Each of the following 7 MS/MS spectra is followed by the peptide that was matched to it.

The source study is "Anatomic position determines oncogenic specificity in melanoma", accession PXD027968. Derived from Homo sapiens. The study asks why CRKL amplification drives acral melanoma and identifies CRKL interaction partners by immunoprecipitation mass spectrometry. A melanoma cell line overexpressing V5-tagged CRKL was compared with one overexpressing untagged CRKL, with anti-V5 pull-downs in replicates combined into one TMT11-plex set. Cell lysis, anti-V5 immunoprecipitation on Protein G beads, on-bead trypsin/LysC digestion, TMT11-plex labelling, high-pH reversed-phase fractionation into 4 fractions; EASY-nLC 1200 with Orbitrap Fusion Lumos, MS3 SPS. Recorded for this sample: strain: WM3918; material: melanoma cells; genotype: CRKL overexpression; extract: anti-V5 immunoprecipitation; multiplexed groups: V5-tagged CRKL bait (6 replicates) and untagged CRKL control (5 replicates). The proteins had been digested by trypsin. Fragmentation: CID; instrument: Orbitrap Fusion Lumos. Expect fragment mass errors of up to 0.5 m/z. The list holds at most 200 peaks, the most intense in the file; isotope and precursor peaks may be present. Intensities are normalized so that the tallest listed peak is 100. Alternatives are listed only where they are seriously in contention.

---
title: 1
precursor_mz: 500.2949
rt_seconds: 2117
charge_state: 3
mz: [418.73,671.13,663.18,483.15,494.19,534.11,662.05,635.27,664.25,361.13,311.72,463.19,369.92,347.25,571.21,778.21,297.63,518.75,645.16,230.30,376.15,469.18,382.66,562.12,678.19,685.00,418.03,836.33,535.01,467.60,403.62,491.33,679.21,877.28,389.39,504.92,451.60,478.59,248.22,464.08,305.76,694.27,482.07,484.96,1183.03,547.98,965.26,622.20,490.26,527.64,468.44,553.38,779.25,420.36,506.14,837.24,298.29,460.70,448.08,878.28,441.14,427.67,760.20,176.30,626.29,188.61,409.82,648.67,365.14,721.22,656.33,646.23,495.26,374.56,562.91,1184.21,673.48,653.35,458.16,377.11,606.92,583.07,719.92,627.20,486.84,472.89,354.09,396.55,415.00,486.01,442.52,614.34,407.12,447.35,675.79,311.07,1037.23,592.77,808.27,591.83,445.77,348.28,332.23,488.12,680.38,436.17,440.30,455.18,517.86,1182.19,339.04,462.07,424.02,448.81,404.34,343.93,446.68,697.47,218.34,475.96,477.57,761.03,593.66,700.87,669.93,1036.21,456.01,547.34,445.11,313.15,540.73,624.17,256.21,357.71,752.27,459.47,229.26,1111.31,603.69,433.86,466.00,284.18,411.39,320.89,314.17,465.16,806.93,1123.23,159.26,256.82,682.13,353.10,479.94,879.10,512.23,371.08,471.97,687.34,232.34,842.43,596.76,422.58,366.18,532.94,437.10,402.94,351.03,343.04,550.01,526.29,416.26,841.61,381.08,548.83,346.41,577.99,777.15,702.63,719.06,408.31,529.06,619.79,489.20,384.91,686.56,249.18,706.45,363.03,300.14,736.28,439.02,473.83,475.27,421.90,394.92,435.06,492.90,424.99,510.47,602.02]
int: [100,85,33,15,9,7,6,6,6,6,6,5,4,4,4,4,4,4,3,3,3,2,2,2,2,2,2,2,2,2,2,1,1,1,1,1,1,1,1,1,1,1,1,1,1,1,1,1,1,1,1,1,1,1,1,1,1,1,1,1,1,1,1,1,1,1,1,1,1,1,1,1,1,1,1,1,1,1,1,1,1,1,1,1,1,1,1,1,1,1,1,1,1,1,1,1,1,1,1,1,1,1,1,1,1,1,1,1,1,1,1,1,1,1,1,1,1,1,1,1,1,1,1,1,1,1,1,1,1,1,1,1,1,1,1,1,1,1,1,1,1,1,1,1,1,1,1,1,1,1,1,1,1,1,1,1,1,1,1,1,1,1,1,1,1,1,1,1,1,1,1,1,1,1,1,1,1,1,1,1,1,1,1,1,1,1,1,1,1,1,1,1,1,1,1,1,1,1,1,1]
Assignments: b5(2+) (361.13); y1 (376.15); y1 13C (377.11); y7(2+) (483.15); precursor-18(3+) (494.19)
Peptide matches:
- [TMT6plex]-ASFSVVGM[Oxidation]VK[TMT6plex]: good, 90%
Matched intensity: 8%; Cleavages seen: 3 of 9; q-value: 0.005

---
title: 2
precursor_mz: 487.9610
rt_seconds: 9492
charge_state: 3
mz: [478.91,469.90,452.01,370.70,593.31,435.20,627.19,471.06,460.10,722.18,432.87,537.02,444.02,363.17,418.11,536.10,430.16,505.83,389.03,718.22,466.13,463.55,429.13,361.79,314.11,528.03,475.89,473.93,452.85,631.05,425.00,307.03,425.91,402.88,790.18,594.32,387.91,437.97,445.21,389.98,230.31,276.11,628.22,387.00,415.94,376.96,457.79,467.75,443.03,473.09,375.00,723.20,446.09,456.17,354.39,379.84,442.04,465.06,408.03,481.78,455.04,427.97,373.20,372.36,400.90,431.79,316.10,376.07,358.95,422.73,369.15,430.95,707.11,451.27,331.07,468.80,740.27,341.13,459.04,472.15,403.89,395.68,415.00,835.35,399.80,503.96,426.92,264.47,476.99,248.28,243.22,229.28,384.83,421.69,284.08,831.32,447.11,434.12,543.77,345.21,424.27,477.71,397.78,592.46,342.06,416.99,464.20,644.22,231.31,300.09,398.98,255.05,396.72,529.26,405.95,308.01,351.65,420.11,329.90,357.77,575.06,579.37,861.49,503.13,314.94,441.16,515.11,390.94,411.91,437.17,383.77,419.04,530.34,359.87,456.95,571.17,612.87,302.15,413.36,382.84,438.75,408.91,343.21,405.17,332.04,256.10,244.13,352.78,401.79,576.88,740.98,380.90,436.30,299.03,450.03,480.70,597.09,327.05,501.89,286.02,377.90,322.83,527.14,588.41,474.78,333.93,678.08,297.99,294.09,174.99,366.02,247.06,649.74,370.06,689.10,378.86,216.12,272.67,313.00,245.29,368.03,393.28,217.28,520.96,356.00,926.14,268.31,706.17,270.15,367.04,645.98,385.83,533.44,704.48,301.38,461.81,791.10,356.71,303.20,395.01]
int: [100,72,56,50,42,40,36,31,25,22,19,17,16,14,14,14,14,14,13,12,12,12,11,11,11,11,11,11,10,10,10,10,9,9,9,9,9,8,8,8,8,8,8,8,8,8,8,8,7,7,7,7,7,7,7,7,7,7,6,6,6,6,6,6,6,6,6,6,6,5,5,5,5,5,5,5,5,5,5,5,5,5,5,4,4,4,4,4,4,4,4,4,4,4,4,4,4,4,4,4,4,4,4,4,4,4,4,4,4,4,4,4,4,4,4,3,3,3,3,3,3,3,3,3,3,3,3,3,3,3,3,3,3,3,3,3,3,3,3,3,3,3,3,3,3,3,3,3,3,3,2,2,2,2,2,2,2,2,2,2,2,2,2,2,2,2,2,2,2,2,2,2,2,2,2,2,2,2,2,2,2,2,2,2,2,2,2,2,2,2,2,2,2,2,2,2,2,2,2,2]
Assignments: y2 (276.11); y6(2+) or b5-18(2+) (361.79); b5(2+) (370.70); y3 (389.03); y7(2+) (418.11); b6(2+) (435.20); b7(2+) (463.55); b3 or b8-18(2+) (528.03); y4 (536.10); b8(2+) (537.02); b4 (627.19); b4 13C (628.22); y6 (722.18); y6 13C (723.20); b5 (740.27)
Peptide matches:
- [TMT6plex]-VAQVLEGFITR: good, 90%
Matched intensity: 19%; Cleavages seen: 6 of 10; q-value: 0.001

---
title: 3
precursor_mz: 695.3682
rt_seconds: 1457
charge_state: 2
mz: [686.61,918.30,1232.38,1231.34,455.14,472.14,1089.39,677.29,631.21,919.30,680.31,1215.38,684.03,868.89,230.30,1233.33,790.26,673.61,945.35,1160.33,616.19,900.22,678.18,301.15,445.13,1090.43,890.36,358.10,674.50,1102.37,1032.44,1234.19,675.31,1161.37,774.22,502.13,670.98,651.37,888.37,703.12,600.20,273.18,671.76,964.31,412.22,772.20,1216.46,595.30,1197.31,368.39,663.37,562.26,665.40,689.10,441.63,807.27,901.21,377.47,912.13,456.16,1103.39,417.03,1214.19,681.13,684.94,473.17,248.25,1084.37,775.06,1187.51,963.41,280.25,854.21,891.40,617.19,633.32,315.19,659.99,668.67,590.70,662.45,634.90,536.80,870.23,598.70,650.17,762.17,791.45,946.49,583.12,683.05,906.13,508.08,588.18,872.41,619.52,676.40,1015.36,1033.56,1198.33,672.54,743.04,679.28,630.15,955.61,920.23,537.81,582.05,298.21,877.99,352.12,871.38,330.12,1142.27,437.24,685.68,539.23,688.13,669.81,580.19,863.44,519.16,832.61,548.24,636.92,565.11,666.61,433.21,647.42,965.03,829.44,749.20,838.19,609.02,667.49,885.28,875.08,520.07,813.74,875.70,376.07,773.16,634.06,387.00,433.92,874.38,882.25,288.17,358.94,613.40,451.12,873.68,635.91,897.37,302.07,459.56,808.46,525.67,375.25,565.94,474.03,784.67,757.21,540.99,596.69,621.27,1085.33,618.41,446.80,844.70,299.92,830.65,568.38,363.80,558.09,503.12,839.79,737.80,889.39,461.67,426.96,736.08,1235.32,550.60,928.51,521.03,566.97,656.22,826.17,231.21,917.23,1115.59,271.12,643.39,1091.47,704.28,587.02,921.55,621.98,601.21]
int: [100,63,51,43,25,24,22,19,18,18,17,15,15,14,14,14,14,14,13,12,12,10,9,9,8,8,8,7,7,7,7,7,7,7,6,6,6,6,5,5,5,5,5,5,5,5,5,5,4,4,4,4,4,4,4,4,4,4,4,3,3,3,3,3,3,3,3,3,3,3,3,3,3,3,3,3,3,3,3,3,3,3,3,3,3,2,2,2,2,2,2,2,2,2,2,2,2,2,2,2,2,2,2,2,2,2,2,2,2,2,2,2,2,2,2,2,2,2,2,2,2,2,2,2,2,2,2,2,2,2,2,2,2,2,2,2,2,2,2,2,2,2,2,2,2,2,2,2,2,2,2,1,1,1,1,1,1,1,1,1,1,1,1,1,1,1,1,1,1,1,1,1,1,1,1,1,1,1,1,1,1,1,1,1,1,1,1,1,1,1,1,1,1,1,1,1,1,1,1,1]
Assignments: a1 (273.18); b1 (301.15); a2 (330.12); b3 (445.13); y4-17 (455.14); y4-17 13C (456.16); y4 (472.14); b4 (502.13); b4 13C (503.12); a5 (588.18); y5 (600.20); y5 13C (601.21); b5 (616.19); b5 13C (617.19); precursor-18(2+) (686.61); y7 (774.22); y7 13C (775.06); b7 (790.26); b7 13C (791.45); y8 (888.37); y8 13C (889.39); b8-18 (900.22); b8 (918.30); b8 13C (919.30); y9 (945.35); y9 13C (946.49); y10 (1032.44); y10 13C (1033.56); b10-18 (1084.37); b10-18 13C (1085.33); y11 (1089.39); y11 13C (1090.43); b10 (1102.37); b10 13C (1103.39); b11 (1215.38); b11 13C (1216.46)
Peptide matches:
- [TMT6plex]-AGSGNSSQPSLR: firm, 99%
Matched intensity: 41%; Cleavages seen: 9 of 11; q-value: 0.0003

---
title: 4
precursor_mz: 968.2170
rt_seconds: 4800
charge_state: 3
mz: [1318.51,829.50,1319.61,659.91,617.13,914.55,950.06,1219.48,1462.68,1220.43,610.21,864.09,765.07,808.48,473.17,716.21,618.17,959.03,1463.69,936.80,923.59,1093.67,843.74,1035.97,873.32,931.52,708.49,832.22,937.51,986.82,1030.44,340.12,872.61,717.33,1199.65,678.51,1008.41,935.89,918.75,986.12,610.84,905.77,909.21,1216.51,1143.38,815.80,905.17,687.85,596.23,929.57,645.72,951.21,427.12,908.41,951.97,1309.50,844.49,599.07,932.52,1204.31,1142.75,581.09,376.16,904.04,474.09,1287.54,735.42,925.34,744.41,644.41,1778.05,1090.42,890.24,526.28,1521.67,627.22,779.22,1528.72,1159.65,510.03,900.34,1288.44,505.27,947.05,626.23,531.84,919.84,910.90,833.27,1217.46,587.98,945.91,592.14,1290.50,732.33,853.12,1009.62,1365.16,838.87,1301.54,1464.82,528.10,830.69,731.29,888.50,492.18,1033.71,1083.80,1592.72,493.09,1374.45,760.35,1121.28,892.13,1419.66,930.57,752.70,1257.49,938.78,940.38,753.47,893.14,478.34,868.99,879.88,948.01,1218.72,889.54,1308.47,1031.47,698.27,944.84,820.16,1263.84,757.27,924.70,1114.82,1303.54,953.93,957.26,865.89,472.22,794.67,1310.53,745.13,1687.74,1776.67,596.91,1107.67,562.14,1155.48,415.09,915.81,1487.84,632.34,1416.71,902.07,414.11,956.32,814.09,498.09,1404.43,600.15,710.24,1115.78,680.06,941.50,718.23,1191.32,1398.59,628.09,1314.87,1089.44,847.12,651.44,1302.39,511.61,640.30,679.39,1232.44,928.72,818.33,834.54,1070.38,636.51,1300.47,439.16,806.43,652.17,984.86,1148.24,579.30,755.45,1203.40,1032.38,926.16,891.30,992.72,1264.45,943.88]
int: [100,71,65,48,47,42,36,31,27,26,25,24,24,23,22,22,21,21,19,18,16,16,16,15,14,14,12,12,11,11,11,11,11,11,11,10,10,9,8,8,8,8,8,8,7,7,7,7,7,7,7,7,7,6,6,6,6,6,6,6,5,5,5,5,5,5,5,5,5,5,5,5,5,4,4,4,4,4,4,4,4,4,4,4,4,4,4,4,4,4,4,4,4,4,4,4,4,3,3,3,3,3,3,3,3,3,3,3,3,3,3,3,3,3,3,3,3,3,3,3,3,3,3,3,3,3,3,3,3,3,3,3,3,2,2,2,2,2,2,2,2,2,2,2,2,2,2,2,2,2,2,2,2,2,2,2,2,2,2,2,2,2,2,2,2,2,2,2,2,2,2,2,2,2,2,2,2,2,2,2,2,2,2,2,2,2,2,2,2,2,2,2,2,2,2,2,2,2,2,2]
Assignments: y2 (505.27); y11(2+) (708.49); y12(2+) (765.07); y13(2+) or b10(2+) (808.48); b11(2+) (843.74); b12(2+) (872.61); y6-17 (914.55); y6 (931.52); y6 13C (932.52); b13(2+) (936.80); b14(2+) (986.82); y7 or y17(2+) (1030.44); b15(2+) (1035.97); b16(2+) (1093.67); y8 (1159.65); b18(2+) or y9-17 (1199.65); b9 (1487.84)
Peptide matches:
- [TMT6plex]-K[TMT6plex]QENSELSLQAGEVVDVIEK[TMT6plex]: firm, 99%
Matched intensity: 16%; Cleavages seen: 9 of 19; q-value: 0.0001

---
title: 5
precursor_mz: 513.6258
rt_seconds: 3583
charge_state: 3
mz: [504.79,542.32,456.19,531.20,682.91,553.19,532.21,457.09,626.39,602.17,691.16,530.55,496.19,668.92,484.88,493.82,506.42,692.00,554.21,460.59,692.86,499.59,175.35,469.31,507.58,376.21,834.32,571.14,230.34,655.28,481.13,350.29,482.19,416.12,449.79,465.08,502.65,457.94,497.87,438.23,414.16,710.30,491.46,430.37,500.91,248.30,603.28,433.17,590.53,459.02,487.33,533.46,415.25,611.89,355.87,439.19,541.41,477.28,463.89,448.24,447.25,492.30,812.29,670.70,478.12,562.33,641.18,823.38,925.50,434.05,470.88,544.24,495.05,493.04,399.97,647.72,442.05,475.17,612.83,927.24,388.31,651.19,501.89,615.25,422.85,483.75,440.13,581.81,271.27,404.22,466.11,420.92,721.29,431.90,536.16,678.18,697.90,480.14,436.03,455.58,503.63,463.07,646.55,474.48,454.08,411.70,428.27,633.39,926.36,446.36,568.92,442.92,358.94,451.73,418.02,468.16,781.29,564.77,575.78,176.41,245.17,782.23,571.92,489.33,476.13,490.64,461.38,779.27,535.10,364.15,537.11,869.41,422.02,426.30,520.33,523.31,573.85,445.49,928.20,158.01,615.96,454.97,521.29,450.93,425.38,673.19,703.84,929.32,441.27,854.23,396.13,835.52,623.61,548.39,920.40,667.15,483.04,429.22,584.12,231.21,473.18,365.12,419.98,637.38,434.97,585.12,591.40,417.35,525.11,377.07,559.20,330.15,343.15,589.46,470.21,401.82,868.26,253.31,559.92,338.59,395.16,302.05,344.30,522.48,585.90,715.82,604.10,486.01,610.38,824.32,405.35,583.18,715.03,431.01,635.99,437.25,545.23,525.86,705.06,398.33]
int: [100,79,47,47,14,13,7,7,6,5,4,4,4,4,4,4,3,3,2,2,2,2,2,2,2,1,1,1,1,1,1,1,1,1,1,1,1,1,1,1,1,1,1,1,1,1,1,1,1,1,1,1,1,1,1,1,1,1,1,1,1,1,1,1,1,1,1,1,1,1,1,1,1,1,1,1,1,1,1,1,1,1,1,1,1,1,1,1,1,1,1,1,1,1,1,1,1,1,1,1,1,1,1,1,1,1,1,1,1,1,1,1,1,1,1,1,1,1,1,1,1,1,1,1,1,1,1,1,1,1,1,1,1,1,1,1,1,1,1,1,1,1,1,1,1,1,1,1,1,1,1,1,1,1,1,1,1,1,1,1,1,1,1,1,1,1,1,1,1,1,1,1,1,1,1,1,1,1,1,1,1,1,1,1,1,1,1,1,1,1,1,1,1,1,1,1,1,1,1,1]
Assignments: y4 (456.19); y4 13C (457.09); b6(2+) (484.88); y9(2+) (504.79); b2 (531.20); b2 13C (532.21); b7(2+) (542.32); y10-18(2+) or y5-18 (553.19); b3 (602.17); b3 13C (603.28); b9(2+) (626.39); b10(2+) (682.91)
Peptide matches:
- [TMT6plex]-WDAPLRDPALR: firm, 99%
Matched intensity: 73%; Cleavages seen: 6 of 10; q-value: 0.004

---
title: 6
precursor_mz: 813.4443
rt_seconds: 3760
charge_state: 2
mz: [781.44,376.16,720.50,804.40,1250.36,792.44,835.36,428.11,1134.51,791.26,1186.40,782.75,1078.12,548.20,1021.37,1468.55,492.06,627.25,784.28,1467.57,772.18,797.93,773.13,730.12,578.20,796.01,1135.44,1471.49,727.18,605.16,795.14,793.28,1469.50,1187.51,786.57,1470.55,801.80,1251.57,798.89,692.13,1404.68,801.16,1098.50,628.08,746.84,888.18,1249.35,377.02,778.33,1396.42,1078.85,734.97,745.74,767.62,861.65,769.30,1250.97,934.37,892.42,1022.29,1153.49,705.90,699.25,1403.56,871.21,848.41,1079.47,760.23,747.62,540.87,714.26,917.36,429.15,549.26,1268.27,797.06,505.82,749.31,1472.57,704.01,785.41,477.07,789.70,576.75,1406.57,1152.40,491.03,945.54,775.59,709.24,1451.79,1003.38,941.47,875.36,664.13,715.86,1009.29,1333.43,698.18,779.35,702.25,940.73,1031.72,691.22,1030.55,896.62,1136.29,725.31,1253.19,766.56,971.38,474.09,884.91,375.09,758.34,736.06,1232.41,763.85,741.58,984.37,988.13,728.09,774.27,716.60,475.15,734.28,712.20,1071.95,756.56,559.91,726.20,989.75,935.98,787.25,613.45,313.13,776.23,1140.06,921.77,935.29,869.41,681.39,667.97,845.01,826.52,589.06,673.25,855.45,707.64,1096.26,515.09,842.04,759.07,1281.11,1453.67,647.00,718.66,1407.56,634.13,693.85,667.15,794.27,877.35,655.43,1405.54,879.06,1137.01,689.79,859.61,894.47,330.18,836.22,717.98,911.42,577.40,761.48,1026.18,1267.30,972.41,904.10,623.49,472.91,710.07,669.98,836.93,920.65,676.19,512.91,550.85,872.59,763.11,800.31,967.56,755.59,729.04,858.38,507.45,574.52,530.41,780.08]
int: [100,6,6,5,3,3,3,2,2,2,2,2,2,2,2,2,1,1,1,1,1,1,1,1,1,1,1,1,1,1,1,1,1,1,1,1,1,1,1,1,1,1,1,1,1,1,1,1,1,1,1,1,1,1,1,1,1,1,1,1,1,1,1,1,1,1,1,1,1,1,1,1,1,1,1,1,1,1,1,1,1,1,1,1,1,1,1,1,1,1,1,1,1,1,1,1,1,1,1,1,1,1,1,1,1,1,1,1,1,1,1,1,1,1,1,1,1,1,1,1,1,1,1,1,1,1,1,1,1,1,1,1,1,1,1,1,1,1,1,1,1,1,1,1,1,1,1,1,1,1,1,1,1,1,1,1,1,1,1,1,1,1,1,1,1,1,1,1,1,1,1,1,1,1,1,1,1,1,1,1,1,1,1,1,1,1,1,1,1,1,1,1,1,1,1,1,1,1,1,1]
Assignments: y1 (376.16); y1 13C (377.02); b5 (791.26); precursor-18(2+) (804.40); y6 (835.36); y6 13C (836.22); y9 (1134.51); b10 (1250.36)
Peptide matches:
- [TMT6plex]-M[Oxidation]DLSVGSLSDK[TMT6plex]: good, 90%
Matched intensity: 10%; Cleavages seen: 3 of 10; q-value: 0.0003

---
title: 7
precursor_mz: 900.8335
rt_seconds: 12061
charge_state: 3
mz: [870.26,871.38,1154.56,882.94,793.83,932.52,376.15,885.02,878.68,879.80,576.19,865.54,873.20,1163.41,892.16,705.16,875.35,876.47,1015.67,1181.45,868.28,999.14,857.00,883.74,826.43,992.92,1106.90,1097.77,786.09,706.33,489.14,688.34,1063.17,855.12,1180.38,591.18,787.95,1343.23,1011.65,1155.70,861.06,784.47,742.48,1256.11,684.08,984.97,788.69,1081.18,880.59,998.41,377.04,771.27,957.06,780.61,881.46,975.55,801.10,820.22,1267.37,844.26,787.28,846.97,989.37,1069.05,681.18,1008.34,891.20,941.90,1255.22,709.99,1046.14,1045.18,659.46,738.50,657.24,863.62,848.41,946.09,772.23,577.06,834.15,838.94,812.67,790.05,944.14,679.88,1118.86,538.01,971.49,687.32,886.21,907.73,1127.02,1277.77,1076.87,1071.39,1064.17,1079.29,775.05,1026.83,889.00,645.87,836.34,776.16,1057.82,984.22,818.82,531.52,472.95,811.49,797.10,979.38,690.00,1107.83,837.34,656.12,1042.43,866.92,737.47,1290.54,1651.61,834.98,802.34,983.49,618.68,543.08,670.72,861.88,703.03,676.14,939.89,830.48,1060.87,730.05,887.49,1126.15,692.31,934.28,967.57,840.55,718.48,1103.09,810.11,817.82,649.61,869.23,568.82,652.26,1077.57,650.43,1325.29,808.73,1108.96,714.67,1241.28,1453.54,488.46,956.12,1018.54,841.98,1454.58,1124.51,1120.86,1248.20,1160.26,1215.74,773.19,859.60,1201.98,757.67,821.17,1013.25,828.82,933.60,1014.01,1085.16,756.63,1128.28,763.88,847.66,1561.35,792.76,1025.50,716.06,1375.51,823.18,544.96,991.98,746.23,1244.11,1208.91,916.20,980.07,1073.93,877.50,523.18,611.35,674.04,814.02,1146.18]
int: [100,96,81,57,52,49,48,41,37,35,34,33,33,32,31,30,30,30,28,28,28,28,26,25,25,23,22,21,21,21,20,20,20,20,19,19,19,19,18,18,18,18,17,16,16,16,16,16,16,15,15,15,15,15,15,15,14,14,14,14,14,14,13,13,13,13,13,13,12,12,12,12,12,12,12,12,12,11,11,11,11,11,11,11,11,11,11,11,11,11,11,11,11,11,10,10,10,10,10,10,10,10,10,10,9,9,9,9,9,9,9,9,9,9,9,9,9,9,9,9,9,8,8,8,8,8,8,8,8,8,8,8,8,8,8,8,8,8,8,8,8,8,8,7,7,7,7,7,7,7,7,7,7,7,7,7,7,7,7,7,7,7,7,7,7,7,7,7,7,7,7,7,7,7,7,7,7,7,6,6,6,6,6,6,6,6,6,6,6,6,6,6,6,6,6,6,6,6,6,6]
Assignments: y1 (376.15); y1 13C (377.04); y2 (489.14); b3 (543.08); y3 (576.19); y3 13C (577.06); b4 (656.12); y4 (705.16); b5 (771.27); b6 (870.26); y6 (875.35); b14(2+) (885.02); y7 (932.52); y7 13C (933.60); b16(2+) (941.90); b7 (967.57); b17(2+) (998.41); b18(2+) (1063.17); b20(2+) or b9-17 (1163.41); b9 (1180.38); b11 (1453.54); b11 13C (1454.58)
Peptide matches:
- [TMT6plex]-EIAIDVPNVSWSDIGGLESIK[TMT6plex]: firm, 99%
Matched intensity: 19%; Cleavages seen: 14 of 20; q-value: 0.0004